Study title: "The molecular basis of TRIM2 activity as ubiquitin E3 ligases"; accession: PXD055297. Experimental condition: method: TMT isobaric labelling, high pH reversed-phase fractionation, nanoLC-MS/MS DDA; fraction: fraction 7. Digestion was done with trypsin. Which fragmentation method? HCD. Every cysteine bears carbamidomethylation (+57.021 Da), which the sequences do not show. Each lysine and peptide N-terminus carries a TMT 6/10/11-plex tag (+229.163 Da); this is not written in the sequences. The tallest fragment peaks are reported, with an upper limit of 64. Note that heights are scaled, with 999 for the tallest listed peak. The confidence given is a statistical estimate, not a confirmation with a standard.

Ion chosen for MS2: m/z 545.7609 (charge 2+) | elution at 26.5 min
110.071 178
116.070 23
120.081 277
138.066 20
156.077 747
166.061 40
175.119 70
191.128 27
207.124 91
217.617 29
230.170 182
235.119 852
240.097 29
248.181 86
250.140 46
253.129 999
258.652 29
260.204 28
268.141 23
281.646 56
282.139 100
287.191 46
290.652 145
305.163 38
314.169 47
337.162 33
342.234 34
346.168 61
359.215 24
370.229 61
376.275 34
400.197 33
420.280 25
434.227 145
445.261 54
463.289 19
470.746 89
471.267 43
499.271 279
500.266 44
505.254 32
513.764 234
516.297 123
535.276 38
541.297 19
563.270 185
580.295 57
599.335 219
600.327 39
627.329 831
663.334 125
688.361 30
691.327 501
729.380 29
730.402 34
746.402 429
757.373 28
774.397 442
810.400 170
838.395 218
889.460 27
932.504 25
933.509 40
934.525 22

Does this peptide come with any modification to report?
Yes. Modification list: oxidation on M2.

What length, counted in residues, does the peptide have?
It has 7 residues.

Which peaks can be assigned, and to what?
110.071 = immonium H | 120.081 = immonium F | 138.066 = y1-H2O | 156.077 = y1 | 230.170 = intact tag | 235.119 = y2-H2O | 253.129 = y2 | 287.191 = b1 | 370.229 = b2-CH4SO | 400.197 = y3 | 434.227 = b2 | 499.271 = b3-CH4SO | 513.764 = prec-CH4SO²⁺ | 535.276 = a3 | 563.270 = b3 | 627.329 = b4-CH4SO | 663.334 = a4 | 691.327 = b4 | 774.397 = b5-CH4SO | 810.400 = a5 | 838.395 = b5

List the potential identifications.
{"GM[Oxidation]EQFPH": "99%"}

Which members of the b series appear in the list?
b1, b2, b3, b4 and b5.

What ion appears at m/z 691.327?
m/z 691.327 is assigned as b4, that is, the first 4 residues (GMEQ), charge 1+.